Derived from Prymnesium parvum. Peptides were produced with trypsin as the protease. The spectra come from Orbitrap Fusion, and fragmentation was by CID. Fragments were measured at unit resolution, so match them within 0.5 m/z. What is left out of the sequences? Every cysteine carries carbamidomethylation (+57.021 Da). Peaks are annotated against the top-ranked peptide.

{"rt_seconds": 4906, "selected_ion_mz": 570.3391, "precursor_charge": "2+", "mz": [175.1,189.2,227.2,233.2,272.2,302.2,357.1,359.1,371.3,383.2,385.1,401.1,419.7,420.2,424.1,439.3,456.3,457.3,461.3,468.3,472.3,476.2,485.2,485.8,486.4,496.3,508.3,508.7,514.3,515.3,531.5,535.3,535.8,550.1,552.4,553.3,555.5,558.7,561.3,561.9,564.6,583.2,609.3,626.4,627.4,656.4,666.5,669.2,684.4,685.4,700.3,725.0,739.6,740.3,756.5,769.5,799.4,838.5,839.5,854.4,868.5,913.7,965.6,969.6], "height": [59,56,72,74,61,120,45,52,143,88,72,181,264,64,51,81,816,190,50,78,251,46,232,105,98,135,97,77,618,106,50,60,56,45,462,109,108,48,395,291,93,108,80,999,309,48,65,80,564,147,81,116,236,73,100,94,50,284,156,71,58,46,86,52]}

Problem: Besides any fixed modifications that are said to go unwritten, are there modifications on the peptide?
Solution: Nope.

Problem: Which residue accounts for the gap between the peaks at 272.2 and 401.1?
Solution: The spacing of 128.9 matches glutamate (E), whose residue mass is 129.0.

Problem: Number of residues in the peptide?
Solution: It has 11 residues.

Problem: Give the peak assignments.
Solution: 175.1 y(1); 359.1 y(3); 456.3 y(4); 626.4 y(6); 739.6 y(7); 868.5 y(8); 969.6 y(9); 272.2 b(3); 401.1 b(4); 514.3 b(5); 684.4 b(7); 965.6 b(10); 439.3 y(4)-NH3; 609.3 y(6)-NH3; 383.2 b(4)-H2O; 496.3 b(5)-H2O; 666.5 b(7)-H2O; 656.4 a(7); 561.3 parent-H2O++; 457.3 y(4) isotope; 515.3 b(5) isotope; 627.4 y(6) isotope; 685.4 b(7) isotope

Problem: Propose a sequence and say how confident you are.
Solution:
- AVTEIGLPAIR 99%

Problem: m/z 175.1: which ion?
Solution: That peak, m/z 175.1, is y(1): the last residue (R), charge 1+.

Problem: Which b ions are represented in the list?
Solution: b3, b4, b5, b7 and b10.

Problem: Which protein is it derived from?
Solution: C2 domain-containing protein (AB1Y20_006933, A0AB34IZQ8), residues 355 to 365.

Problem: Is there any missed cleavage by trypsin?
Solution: None.